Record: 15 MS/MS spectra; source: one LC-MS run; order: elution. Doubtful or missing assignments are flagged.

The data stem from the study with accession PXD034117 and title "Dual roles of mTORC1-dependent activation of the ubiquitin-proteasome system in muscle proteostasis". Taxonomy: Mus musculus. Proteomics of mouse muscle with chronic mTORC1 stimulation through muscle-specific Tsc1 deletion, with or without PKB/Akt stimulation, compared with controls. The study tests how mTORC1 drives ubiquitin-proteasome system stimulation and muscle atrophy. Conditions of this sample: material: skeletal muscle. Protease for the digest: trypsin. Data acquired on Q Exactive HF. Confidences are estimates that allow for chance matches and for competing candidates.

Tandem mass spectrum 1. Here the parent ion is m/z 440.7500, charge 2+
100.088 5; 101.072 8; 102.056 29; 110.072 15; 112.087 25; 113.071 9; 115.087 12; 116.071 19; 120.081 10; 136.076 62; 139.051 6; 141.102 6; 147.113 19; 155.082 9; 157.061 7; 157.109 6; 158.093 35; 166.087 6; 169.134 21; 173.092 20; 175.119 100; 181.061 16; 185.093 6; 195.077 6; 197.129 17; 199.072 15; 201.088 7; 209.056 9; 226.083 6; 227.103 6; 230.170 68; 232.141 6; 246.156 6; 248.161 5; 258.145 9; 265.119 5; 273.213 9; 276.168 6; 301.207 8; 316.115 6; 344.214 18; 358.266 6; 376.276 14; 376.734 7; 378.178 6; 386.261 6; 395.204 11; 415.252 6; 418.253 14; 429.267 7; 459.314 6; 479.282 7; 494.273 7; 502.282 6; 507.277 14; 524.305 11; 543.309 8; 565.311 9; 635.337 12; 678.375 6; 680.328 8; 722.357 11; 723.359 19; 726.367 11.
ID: unidentified

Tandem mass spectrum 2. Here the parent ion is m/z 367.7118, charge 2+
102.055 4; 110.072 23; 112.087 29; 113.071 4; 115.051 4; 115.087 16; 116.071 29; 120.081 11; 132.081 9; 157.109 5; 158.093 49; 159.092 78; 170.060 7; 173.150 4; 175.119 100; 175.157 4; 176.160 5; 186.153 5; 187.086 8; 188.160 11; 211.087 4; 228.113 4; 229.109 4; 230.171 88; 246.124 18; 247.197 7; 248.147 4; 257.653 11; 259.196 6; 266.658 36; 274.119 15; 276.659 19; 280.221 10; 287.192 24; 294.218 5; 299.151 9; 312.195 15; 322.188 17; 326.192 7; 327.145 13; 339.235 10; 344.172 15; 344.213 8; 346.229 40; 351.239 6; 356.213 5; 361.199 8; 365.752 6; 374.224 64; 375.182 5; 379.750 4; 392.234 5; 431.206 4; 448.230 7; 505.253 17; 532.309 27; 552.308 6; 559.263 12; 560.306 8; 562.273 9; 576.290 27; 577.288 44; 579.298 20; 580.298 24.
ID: not identified

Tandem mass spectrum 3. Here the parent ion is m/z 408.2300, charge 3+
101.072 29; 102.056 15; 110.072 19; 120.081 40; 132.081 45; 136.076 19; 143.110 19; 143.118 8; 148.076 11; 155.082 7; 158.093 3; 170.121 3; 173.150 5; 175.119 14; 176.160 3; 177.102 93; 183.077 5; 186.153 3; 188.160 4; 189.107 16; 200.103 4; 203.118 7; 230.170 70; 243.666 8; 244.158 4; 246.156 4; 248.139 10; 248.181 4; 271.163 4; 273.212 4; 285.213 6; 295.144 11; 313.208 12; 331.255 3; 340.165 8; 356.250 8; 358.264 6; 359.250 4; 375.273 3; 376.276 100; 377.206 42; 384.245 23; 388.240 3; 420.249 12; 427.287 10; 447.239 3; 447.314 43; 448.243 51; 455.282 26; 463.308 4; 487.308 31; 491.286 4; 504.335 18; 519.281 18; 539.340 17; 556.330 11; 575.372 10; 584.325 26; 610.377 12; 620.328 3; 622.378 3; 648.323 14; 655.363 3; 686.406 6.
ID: unknown

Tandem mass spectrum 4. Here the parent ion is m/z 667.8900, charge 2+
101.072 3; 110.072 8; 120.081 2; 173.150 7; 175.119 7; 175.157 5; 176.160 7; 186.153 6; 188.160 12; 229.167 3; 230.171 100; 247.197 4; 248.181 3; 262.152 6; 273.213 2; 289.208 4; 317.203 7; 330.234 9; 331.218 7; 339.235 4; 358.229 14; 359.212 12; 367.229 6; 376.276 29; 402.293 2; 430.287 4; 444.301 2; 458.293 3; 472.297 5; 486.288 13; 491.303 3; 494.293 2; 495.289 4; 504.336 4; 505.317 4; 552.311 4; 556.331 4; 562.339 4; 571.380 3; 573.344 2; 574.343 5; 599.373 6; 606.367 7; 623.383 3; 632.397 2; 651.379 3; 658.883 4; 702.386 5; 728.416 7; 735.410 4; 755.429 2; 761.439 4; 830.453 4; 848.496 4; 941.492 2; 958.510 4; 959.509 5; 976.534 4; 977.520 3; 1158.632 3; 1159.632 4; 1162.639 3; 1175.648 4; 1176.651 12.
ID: none found

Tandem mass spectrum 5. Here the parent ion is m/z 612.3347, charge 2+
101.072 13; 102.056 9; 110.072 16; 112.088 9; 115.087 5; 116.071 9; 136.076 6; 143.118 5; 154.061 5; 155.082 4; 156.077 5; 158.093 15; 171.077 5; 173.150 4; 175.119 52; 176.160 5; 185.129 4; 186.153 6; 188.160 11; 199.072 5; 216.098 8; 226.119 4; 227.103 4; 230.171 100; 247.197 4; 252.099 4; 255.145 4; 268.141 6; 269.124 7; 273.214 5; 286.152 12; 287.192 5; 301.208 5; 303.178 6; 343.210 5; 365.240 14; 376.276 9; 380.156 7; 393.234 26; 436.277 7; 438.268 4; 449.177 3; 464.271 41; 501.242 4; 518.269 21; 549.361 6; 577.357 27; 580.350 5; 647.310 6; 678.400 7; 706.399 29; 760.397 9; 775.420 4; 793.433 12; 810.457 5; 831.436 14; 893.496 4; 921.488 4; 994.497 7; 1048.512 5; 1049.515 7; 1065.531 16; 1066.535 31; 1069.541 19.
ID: unassigned

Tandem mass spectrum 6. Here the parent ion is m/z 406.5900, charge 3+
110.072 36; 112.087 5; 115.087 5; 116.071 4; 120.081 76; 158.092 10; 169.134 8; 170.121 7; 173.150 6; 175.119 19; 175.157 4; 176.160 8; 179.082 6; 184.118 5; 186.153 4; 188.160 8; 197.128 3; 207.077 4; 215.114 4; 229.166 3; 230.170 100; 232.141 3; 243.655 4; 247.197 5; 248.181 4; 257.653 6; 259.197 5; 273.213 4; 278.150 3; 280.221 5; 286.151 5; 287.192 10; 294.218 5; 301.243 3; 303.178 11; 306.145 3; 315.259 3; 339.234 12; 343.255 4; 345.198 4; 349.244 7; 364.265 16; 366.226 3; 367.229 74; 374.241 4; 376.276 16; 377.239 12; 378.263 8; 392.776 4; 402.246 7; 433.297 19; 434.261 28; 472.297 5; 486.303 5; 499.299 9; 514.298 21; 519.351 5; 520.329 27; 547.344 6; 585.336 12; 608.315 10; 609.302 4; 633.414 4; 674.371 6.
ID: [TMT6plex]-HFALSGK[TMT6plex]
Confidence: weak, 60%
Alternatives: something unlisted - weak, 40%
Fragment ions: imm H 110.072; imm F 120.081; b1(2+) 184.118; tag ion 230.170; b2(2+) 257.653; a1 339.234; b1 367.229; y1 376.276; y2 433.297; a2 486.303; b2 514.298; y3 520.329; b3 585.336; y4 633.414

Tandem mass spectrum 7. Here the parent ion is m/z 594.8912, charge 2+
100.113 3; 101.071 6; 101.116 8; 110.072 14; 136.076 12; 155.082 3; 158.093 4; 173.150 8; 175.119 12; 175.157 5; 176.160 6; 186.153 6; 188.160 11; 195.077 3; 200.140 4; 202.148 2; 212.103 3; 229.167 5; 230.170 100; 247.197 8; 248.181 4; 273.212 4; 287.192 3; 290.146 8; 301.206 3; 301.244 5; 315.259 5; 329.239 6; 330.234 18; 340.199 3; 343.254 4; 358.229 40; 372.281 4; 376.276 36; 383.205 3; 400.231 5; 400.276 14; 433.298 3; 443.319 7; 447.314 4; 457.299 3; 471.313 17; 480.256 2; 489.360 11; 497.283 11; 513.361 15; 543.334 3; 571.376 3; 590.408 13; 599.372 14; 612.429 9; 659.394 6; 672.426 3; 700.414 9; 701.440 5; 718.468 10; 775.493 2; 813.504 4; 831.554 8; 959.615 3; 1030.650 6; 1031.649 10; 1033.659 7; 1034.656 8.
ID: [TMT6plex]-IQTVAAK[TMT6plex]
Confidence: very weak, 25%
Alternatives: something unlisted - moderate, 75%
Fragment ions: imm Q 101.071; tag ion 230.170; a1 315.259; b1 343.254; y1 376.276; a2 443.319; y2 447.314; b2 471.313; y5-17 701.440; y5 718.468; b6 813.504

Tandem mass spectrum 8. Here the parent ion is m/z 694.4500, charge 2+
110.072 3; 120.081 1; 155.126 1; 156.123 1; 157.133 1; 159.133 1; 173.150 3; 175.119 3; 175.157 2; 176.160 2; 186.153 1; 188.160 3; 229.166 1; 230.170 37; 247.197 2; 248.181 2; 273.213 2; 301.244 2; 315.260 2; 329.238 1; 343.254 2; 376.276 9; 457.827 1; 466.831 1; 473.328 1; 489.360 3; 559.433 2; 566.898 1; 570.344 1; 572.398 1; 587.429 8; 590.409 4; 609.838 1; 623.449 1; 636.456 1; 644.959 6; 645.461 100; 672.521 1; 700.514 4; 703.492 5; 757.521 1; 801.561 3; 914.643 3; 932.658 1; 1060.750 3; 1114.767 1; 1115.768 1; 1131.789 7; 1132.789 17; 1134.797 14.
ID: unassigned

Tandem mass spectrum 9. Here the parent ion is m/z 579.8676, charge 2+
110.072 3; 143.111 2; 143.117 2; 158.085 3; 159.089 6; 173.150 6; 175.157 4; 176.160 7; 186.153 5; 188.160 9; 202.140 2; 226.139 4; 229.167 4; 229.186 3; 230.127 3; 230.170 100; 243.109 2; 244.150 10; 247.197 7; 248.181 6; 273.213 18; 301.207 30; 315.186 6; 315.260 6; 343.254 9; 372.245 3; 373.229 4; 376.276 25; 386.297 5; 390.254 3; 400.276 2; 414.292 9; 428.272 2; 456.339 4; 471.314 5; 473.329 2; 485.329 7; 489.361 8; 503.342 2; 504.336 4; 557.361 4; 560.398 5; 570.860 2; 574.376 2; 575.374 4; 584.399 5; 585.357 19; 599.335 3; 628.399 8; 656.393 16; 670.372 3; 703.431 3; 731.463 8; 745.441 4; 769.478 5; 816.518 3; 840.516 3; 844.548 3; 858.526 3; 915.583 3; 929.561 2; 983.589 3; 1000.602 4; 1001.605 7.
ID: [TMT6plex]-ALGTNPK[TMT6plex]
Confidence: very weak, 30%
Alternatives: [TMT6plex]-ALGNTPK[TMT6plex] - very weak, 15%; something unlisted - weak, 55%
These differ by one swap of neighbours.
Fragment ions, taking the likeliest candidate: tag ion 230.170; a1 273.213; b1 301.207; y5(2+) 373.229; y1 376.276; a2 386.297; b2 414.292; b3 471.314; y2 473.329; parent-18(2+) 570.860; y5 745.441; y6-18 840.516; y6 858.526

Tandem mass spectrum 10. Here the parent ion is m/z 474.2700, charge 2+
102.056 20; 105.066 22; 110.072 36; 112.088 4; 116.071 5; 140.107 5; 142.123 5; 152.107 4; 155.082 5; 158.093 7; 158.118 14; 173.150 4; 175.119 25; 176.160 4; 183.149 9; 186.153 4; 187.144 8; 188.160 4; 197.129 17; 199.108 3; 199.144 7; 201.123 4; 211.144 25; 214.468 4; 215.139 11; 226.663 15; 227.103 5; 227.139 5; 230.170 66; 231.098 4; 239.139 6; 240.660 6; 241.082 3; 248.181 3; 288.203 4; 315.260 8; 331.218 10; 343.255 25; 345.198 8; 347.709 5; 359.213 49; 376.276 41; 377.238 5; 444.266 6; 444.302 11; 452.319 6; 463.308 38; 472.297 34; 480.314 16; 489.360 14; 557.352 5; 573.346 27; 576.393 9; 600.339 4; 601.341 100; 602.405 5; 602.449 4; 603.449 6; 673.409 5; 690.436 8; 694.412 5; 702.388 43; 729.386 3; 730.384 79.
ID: no reliable match

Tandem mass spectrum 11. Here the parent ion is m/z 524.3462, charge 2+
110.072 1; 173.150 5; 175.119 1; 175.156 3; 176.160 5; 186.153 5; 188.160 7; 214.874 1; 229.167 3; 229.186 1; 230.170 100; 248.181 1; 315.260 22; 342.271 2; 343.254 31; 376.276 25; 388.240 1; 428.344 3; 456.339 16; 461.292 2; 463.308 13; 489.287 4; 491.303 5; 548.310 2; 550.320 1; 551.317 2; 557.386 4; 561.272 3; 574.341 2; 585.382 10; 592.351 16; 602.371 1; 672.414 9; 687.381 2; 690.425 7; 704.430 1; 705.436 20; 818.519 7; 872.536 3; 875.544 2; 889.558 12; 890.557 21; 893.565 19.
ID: none found

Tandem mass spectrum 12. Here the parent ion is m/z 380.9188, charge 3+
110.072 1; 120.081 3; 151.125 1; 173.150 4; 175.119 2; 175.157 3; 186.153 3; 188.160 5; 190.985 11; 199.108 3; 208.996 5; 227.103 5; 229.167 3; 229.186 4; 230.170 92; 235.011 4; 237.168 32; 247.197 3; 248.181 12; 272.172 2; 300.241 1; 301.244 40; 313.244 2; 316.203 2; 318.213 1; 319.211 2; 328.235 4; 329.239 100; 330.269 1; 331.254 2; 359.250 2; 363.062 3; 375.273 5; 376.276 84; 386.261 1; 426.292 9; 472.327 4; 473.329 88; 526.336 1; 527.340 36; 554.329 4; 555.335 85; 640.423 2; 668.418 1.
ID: not identified

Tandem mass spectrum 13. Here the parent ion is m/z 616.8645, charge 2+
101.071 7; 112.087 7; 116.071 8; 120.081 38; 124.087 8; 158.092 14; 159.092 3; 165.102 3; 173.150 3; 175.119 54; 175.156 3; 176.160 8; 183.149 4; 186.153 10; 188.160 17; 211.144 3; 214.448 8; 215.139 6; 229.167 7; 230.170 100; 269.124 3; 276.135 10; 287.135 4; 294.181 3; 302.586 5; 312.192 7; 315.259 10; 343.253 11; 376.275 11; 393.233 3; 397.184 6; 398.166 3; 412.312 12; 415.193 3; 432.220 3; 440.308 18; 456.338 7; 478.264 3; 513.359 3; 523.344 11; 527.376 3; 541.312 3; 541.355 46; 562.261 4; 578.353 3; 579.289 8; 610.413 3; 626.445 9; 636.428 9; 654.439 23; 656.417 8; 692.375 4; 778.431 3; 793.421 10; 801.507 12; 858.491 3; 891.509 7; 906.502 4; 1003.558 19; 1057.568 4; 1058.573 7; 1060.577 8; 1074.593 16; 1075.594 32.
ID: no confident match

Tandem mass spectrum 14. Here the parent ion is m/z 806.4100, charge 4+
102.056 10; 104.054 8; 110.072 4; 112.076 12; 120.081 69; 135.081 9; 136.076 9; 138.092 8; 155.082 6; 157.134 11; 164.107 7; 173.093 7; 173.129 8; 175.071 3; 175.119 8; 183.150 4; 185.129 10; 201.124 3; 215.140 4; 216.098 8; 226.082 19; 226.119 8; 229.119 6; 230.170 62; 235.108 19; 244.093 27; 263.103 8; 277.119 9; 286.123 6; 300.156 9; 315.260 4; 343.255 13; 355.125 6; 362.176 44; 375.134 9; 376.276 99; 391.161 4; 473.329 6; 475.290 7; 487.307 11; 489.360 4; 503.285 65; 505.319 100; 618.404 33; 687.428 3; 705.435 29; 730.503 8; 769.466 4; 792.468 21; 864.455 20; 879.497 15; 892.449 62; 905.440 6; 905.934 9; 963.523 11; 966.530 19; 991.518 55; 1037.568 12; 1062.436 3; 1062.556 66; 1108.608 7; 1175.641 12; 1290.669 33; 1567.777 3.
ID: no reliable match

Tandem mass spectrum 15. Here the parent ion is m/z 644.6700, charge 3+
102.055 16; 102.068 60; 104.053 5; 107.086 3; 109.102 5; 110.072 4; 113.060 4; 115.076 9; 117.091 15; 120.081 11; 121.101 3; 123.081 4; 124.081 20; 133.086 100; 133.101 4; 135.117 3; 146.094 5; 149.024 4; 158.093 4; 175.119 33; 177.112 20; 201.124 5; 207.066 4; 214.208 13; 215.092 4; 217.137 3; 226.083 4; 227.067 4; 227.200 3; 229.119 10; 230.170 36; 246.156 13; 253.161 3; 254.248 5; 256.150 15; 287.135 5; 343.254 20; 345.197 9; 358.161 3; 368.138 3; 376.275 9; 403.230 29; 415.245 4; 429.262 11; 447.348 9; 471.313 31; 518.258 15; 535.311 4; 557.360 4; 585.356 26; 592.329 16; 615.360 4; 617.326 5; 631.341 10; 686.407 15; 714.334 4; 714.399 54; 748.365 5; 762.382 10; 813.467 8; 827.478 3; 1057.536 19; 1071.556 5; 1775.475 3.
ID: unidentified